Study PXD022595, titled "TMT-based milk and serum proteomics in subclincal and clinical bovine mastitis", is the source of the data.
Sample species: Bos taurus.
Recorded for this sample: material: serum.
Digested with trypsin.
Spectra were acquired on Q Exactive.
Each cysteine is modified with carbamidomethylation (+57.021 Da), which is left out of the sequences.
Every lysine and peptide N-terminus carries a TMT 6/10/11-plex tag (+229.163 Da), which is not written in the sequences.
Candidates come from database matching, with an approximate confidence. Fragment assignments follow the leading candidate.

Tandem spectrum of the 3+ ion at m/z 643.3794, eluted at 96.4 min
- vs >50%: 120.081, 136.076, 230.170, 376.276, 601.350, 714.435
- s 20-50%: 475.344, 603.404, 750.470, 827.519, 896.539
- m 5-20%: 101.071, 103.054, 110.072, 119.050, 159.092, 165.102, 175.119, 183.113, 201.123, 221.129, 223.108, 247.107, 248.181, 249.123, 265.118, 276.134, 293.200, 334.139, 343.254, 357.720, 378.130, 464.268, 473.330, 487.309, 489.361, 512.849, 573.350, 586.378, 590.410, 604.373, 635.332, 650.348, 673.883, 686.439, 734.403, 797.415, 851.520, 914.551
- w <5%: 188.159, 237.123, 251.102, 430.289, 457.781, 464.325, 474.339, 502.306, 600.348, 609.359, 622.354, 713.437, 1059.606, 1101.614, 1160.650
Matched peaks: y1 +K = 376.276; y2 +V = 475.344; y3 +Q = 603.404; y4 +F = 750.470; y5 +T = 851.520; y7 +SY = 1101.614; b1 +L = 343.254; b2 +S = 430.289; b3 +G = 487.309; b4 +N = 601.350; b5 +I = 714.435; b6 +L = 827.519; b7 +S = 914.551; y3-NH3 = 586.378; b7-H2O = 896.539; b8-H2O = 1059.606; b9-H2O = 1160.650; a5 = 686.439; int LS-H2O = 183.113; int LS = 201.123; int TF-CO = 221.129; int SY-CO = 223.108; int YT-CO = 237.123; int YT-H2O = 247.107; int TF = 249.123; int SY = 251.102; int YT = 265.118; int FQ = 276.134; immonium Q = 101.071; immonium F = 120.081; immonium Y = 136.076; whole tag = 230.170
Call: LSGNILSYTFQVK
Probability correct: 0.99
PTMs: only the fixed ones
Error: -1.1 ppm
Bonds covered: 12 of 12
Protein's organism: Bos taurus